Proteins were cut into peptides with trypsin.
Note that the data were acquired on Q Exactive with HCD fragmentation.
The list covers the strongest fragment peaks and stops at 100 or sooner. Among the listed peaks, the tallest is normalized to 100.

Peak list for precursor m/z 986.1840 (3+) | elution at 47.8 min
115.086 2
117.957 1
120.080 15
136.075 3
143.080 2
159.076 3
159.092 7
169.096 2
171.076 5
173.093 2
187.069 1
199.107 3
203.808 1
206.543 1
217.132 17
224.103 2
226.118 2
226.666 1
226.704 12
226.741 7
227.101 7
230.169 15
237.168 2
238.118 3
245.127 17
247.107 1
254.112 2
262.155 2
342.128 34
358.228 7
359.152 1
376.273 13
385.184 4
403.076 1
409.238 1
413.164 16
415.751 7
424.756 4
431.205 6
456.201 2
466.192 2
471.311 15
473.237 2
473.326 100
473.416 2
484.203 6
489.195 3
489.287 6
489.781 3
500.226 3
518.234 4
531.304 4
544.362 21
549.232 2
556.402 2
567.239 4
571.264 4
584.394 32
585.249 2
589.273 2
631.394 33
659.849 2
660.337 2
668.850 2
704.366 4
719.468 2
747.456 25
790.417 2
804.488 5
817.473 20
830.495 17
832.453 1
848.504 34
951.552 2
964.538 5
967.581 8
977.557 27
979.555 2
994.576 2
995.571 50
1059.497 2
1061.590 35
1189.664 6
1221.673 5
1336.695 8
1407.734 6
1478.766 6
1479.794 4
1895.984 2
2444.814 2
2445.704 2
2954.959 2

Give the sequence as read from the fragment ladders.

The precursor ion (m/z 986.1840, charge 3+) has a neutral mass of 2955.530 Da.

y series read C-terminus first; origin at water plus a proton (19.018):
y1 376.273: +357.255 = K(+229.16)
y2 473.326: +97.053 = P
y3 544.362: +71.036 = A
y4 631.394: +87.032 = S
y5 817.473: +186.079 = W
y6 964.538: +147.065 = F
y7 1061.590: +97.052 = P
y ion 1189.664: +128.074 = a gap consistent with Q, or A + G
Intact peptide (MH+) less the final y ion: 1766.87 = unidentified residues

b series, reading in from the N-terminus, initial value a proton (1.007):
b1 358.228: +357.221 = Q with the terminal +229.16
b2 471.311: +113.083 = L/I
b3 584.394: +113.083 = L/I
b4 747.456: +163.062 = Y
b5 848.504: +101.048 = T
b6 995.571: +147.067 = F
b8 1221.673: +226.102 = a gap consistent with E + P
b9 1336.695: +115.022 = D
b10 1407.734: +71.039 = A
b11 1478.766: +71.032 = A

b 1478.766 plus y 1189.664 differs from the neutral mass plus two protons by 289.11 = unidentified residues

Sequence with mass gaps: (+229.16)-QLLYTF(226.102 Da)DAA(289.11 Da)(128.074 Da)PFWSAPK(+229.16). L = Leu or Ile.

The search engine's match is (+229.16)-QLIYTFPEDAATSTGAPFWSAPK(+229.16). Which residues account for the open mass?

PE accounts for the 226.102 gap (calc. 226.095).
TST accounts for the 289.11 gap (calc. 289.127).
GA accounts for the 128.074 gap (calc. 128.059).
Its calculated mass is 2955.542 Da, and the precursor gives 2955.530.

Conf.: high, 99%
Labelled peaks: 115.086 -> int AA-CO; 120.080 -> immonium F; 136.075 -> immonium Y; 143.080 -> int AA; 159.076 -> int TG; 159.092 -> immonium W; 169.096 -> int AP; 173.093 -> int AT; 187.069 -> int DA; 199.107 -> int PE-CO; 217.132 -> int FP-CO; 226.118 -> int GAP; 227.101 -> int PE; 230.169 -> whole tag; 237.168 -> y2++; 245.127 -> int FP; 342.128 -> int PED; 358.228 -> b1; 359.152 -> int DAAT; 376.273 -> y1; 409.238 -> y5++; 413.164 -> int PEDA; 431.205 -> int PFW; 471.311 -> b2; 473.326 -> y2; 484.203 -> int PEDAA; 489.195 -> int FPED; 518.234 -> int PFWS; 531.304 -> y7++; 544.362 -> y3; 556.402 -> a3; 584.394 -> b3; 585.249 -> int PEDAAT; 589.273 -> int PFWSA; 631.394 -> y4; 719.468 -> a4; 747.456 -> b4; 817.473 -> y5; 830.495 -> b5-H2O; 848.504 -> b5; 964.538 -> y6; 967.581 -> a6; 977.557 -> b6-H2O; 995.571 -> b6; 1061.590 -> y7; 1189.664 -> y9; 1221.673 -> b8; 1336.695 -> b9; 1407.734 -> b10; 1478.766 -> b11; 1479.794 -> b11 13C